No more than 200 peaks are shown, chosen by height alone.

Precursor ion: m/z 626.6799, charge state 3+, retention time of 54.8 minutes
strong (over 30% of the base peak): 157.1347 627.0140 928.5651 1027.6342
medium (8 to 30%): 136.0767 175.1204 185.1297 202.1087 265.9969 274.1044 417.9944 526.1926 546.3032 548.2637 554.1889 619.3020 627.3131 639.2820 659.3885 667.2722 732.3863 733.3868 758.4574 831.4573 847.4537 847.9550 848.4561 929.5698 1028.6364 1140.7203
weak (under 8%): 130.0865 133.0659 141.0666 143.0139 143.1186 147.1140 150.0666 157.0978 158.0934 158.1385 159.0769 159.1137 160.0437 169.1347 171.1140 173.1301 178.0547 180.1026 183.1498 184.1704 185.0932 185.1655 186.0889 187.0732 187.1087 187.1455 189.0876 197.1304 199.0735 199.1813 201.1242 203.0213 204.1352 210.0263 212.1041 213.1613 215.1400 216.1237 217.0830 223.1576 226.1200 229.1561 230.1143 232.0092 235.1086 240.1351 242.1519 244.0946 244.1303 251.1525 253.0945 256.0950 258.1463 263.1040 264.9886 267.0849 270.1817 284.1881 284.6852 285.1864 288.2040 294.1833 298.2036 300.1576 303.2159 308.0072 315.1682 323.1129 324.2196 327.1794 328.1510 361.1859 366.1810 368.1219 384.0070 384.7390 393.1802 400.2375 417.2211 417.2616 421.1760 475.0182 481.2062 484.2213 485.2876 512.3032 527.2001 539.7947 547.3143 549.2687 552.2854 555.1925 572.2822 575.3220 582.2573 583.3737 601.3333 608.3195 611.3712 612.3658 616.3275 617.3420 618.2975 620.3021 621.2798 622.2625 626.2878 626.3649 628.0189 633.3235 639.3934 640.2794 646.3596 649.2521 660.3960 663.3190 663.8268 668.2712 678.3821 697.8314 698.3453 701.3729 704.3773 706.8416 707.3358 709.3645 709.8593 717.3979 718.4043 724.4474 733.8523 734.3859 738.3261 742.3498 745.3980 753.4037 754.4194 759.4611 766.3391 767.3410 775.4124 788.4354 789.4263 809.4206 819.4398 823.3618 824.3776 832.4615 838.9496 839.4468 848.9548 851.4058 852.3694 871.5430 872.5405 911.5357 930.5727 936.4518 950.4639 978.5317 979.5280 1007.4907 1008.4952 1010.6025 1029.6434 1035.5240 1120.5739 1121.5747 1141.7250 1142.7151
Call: AIGEDDHLVGLVLENKR (0.99)
Monoisotopic mass: 1877.0007 Da | Mass error: +9.1 ppm | Explained intensity: 33% | Neutral mass: 1877.018 Da | Order not fixed by the main ion series: A1-I2
Fragment ions: {"175.1204": "y1", "303.2159": "y2", "417.2616": "y3", "546.3032": "y4", "659.3885": "y5", "758.4574": "y6", "871.5430": "y7", "928.5651": "y8", "1027.6342": "y9", "1140.7203": "y10", "639.3934": "y11^2", "754.4194": "y13^2", "847.4537": "y15^2", "185.1297": "b2", "242.1519": "b3", "950.4639": "b9", "1007.4907": "b10", "1120.5739": "b11", "158.0934": "y1-17", "400.2375": "y3-17", "911.5357": "y8-17", "1010.6025": "y9-17", "157.1347": "a2", "270.1817": "internal LVG", "300.1576": "internal IGE", "366.1810": "internal DHL", "368.1219": "internal DDH", "481.2062": "internal DDHL", "158.1385": "a2 isotope", "660.3960": "y5 isotope", "759.4611": "y6 isotope", "847.9550": "y15^2 isotope", "848.4561": "y15^2 2nd isotope", "848.9548": "y15^2 3rd isotope", "872.5405": "y7 isotope", "929.5698": "y8 isotope", "930.5727": "y8 2nd isotope", "1008.4952": "b10 isotope", "1028.6364": "y9 isotope", "1029.6434": "y9 2nd isotope", "1121.5747": "b11 isotope", "1141.7250": "y10 isotope"}

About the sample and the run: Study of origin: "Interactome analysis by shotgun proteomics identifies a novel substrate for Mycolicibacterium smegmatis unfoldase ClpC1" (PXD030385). The biological source of the sample is Mycolicibacterium smegmatis MC2 155. Sample conditions: strain: MC2155; treatment: anti-FLAG co-immunoprecipitation. Proteolysis was carried out with trypsin. Acquisition instrument: Q Exactive.